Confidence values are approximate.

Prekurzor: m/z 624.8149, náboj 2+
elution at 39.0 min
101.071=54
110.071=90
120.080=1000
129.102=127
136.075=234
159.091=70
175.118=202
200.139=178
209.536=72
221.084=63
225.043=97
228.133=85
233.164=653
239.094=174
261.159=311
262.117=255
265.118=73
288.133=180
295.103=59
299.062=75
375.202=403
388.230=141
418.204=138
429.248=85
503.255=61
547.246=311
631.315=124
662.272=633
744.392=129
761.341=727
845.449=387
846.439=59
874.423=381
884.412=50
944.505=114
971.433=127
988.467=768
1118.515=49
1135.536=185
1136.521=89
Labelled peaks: y1 at 175.118, y3 at 418.204, y4 at 547.246, y5 at 662.272, y6 at 761.341, y7 at 874.423, y8 at 988.467, y9 at 1135.536, b2 at 261.159, b3 at 375.202, y8-NH3 at 971.433, y9-NH3 at 1118.515, a2 at 233.164, internal NL-CO at 200.139, internal NL at 228.133, internal FN at 262.117, imm(F) at 120.080
Rank 1: IFNLVDENER
ID confidence: very high
Mods: none | Calculated monoisotopic mass: 1247.6146 Da | Explained intensity: 71% | Order not shown by the fragments: N8-E9
Another precursor seems to contribute: ASFVTLQDVGGR, charge 2, m/z 625.33; its peaks: y4 at 388.230, y5 at 503.255, y6 at 631.315, y7 at 744.392, y8 at 845.449

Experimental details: Digestion of the proteins employed trypsin. MS used: Q Exactive HF.